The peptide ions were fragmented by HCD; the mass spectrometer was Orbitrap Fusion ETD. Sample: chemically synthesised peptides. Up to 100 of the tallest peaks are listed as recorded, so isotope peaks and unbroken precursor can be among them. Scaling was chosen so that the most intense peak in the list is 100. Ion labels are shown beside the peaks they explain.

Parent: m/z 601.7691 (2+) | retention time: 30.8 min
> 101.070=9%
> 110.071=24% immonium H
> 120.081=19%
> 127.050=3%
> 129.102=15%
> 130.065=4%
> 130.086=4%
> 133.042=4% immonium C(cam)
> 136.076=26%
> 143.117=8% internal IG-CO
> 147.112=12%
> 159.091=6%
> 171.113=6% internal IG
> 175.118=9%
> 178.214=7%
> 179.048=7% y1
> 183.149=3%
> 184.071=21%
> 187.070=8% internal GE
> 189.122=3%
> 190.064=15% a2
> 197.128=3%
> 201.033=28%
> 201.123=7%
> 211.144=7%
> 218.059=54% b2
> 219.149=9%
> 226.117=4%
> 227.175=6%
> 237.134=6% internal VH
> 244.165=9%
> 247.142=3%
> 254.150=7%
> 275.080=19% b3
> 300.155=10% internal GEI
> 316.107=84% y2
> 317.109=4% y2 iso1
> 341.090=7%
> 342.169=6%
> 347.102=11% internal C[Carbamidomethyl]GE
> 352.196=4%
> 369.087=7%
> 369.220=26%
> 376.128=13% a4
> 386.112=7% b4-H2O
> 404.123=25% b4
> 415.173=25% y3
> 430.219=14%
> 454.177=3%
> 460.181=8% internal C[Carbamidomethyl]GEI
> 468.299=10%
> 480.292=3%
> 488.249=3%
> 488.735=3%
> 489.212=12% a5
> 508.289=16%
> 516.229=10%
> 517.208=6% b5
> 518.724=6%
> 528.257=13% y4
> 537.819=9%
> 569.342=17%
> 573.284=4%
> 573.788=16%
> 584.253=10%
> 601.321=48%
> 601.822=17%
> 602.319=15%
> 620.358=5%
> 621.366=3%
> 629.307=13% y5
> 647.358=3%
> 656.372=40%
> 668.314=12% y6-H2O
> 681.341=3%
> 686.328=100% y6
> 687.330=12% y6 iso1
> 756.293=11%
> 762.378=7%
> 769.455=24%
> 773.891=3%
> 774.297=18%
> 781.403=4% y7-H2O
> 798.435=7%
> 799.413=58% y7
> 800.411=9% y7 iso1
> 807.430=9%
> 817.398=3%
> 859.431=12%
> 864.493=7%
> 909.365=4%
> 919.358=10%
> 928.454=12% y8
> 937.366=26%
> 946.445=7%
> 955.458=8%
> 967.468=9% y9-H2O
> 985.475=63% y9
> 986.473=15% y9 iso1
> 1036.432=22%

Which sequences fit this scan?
{"GC[Carbamidomethyl]GEIGTLVHC[Carbamidomethyl]": "almost certain"}

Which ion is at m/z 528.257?
The peak at m/z 528.257 is assigned to y4, which represents the last 4 residues (LVHC), charge 1+.

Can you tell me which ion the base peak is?
Ion y6 is the peak at m/z 686.328: the last 6 residues (GTLVHC), charge 1+.

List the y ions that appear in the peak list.
y1, y2, y3, y4, y5, y6, y7, y8 and y9.

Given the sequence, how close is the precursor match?
Expected m/z 601.7683; deviation +1.4 ppm.